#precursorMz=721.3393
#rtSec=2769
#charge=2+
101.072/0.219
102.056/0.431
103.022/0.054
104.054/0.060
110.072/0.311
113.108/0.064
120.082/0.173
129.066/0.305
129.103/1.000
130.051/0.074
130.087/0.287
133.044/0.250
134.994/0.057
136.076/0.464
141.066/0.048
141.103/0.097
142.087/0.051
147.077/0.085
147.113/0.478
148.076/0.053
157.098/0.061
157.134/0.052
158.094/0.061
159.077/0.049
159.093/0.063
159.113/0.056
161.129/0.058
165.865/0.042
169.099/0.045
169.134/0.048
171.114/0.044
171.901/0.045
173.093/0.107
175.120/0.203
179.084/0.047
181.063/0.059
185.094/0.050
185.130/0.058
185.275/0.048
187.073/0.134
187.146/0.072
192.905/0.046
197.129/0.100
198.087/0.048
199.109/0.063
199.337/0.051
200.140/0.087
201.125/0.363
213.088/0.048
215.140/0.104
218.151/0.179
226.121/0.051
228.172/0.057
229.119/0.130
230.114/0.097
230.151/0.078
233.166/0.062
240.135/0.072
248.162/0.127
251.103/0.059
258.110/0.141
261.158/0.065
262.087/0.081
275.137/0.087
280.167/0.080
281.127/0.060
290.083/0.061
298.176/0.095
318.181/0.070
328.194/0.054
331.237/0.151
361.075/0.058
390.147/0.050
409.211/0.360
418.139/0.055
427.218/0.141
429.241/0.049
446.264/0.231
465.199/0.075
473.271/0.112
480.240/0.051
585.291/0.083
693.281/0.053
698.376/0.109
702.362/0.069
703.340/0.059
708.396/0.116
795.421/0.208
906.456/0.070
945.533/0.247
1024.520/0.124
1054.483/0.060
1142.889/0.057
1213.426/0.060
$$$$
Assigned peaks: y1 +K = 147.113; y2 +A = 218.151; y3 +L = 331.237; y4 +D = 446.264; y6 +YV = 708.396; y7 +S = 795.421; b2 +AG = 129.066; b3 +E = 258.110; b4 +C[Carbamidomethyl] = 418.139; y1-H2O = 129.103; y1-NH3 = 130.087; y2-H2O = 200.140; y2-NH3 = 201.125; y4-NH3 = 429.241; y8-NH3 = 906.456; a2 = 101.072; a3 = 230.114; a4 = 390.147; internal SYVD = 465.199; imm. E = 102.056; imm. C(cam) = 133.044; imm. Y = 136.076
Assignment: AGEC[Carbamidomethyl]TQSYVDLAK
Posterior probability: 99%
Runners-up: -
Modified residues: carbamidomethylation on C4
Formula: C60H96N16O23S
Calculated monoisotopic mass: 1440.6555 Da
Intensity explained: 47%
Backbone bonds with an ion: 9 of 12
From protein: Carbon monoxide dehydrogenase (acsA, Q1PYY8)
Protein's organism: Kuenenia stuttgartiensis
Precursor neutral mass: 1440.664 Da
Residues the ladder does not order: A1-G2, T5-Q6, Y8-V9

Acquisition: The study covers Candidatus Kuenenia stuttgartensis and Candidatus Brocadia sapporoensis. Recorded for this sample: material: enrichment culture biomass. The proteins had been digested by trypsin. Instrument: Q Exactive, HCD.